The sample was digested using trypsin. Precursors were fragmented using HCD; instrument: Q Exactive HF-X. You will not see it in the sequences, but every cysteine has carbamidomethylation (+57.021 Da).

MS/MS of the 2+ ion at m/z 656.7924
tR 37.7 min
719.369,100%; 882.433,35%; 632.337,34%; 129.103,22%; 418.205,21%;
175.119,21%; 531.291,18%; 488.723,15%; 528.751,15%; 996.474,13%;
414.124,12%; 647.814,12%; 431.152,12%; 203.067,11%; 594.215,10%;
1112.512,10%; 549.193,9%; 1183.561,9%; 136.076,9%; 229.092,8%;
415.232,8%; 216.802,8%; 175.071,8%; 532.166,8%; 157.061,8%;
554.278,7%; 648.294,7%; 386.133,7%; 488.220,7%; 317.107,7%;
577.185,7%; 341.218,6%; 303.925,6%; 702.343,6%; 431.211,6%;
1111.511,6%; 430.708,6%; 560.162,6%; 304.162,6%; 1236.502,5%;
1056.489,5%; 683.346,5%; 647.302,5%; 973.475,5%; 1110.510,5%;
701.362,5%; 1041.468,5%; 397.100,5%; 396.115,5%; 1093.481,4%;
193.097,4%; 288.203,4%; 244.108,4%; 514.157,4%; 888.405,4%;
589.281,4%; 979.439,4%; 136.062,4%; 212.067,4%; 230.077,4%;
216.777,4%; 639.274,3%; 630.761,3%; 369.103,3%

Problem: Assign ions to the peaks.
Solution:
y1: 175.119
y2: 304.162
y3: 418.205
y4: 531.291
y5: 632.337
y6: 719.369
y7: 882.433
y8: 996.474
y9: 1110.510
b2: 203.067
b3: 317.107
b4: 431.152
b5: 594.215
y6-H2O: 701.362
y6-NH3: 702.343
y8-NH3: 979.439
b4-NH3: 414.124
b5-NH3: 577.185
a2: 175.071
NN internal: 229.092
DN internal: 230.077
immonium Y: 136.076
y9+i: 1111.511

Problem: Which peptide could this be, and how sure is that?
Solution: SDNNYSTLNER
Chance of being right: 0.99
Other contenders: n/a

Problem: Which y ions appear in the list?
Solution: y1, y2, y3, y4, y5, y6, y7, y8 and y9.